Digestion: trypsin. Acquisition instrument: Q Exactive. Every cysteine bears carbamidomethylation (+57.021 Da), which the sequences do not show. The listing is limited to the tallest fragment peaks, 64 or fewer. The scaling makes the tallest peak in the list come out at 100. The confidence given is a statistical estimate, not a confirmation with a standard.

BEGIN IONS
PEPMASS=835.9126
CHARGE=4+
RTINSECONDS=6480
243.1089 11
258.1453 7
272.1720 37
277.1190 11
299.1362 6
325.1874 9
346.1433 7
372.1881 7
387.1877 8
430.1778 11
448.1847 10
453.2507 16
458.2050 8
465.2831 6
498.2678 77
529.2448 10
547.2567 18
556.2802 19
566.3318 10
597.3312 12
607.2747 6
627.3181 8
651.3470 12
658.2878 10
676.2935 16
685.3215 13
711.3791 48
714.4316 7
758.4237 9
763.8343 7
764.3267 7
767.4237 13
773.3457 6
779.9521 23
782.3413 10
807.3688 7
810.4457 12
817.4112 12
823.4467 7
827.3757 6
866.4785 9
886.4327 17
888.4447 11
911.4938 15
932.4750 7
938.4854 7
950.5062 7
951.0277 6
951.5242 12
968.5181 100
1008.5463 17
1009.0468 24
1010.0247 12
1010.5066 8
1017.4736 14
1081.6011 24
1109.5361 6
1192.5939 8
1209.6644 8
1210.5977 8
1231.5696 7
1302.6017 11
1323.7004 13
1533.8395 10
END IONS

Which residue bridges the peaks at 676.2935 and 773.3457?
The separation is 97.0522, consistent with proline (P) at residue mass 97.0528.

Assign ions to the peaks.
272.17 [y2 +PR]; 498.27 [y4 +PE]; 597.33 [y5 +V]; 711.38 [y6 +N]; 810.45 [y7 +V]; 911.49 [y8 +T]; 968.52 [y9 +G]; 1081.60 [y10 +I]; 1209.66 [y11 +Q]; 1323.70 [y12 +N]; 1533.84 [y14 +PI]; 767.42 [y14 2+]; 866.48 [y16 2+ +PT]; 448.18 [b5]; 547.26 [b6 +V]; 676.29 [b7 +E]; 773.35 [b8 +P]; 886.43 [b9 +I]; 1017.47 [b10 +M]; 1231.57 [b12 +VD]; 1302.60 [b13 +A]; 950.51 [y9-H2O]; 758.42 [y14-H2O 2+]; 299.14 [b4-H2O]; 430.18 [b5-H2O]; 529.24 [b6-H2O]; 658.29 [b7-H2O]; 243.11 [int NQ]; 258.15 [int GTV]; 325.19 [int PIN]; 346.14 [int MVD]; 372.19 [int GTVN]; 556.28 [int PIMVD]; 566.33 [int PINQI]; 627.32 [int PIMVDA]; 651.35 [int PTPINQ]

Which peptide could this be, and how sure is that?
  ASASMVEPIMVDAYGSPTPINQIGTVNVPEPR (prob. 0.90)

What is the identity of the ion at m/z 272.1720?
It is y2 at m/z 272.1720: the last 2 residues (PR), charge 1+.

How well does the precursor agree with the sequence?
Calculated m/z: 835.9193; error: -8.0 ppm.

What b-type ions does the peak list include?
b5, b6, b7, b8, b9, b10, b12 and b13.